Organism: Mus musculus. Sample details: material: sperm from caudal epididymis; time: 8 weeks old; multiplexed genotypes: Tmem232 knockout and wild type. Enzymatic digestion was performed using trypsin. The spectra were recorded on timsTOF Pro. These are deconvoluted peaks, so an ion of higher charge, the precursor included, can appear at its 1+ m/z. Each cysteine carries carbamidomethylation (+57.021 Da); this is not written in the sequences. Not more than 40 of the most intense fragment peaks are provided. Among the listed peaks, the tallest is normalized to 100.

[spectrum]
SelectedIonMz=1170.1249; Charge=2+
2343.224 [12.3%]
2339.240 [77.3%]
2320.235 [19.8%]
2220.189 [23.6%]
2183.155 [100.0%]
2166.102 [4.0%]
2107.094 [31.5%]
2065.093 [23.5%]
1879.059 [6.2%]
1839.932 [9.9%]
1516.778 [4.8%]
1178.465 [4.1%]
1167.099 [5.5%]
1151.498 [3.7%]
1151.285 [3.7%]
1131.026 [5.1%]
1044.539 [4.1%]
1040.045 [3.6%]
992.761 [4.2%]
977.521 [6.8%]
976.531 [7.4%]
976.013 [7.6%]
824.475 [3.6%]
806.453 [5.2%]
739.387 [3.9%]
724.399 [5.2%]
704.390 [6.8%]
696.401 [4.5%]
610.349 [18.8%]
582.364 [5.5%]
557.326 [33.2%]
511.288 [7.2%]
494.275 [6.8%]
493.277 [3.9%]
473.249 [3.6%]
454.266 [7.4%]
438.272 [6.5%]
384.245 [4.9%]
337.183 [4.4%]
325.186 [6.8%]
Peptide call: GVPGSIVNVSSMVAHVTFPNLIT (probable, 90%)
Molecular formula: C105H171N27O31S
Explained intensity: 68%
Cleavages seen: 9 of 22
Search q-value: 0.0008
From protein: Carbonyl reductase [NADPH] 2 (Cbr2, P08074)
Neutral mass: 2338.235 Da
Specificity: one end was not made by the enzyme
Residues the ladder does not order: G1-V2, P3-I6, S10-T17, P19-L21
Ion assignments:
557.326: y_5
704.390: y_6
1516.778: y_14
2183.155: y_21
511.288: b_6
610.349: b_7
724.399: b_8
2107.094: b_21
2220.189: b_22
2166.102: y_21-NH3
493.277: b_6-H2O
806.453: b_9-NH3
696.401: a_8
2339.240: p
325.186: internal PNL
438.272: internal PNLI
454.266: internal PGSIV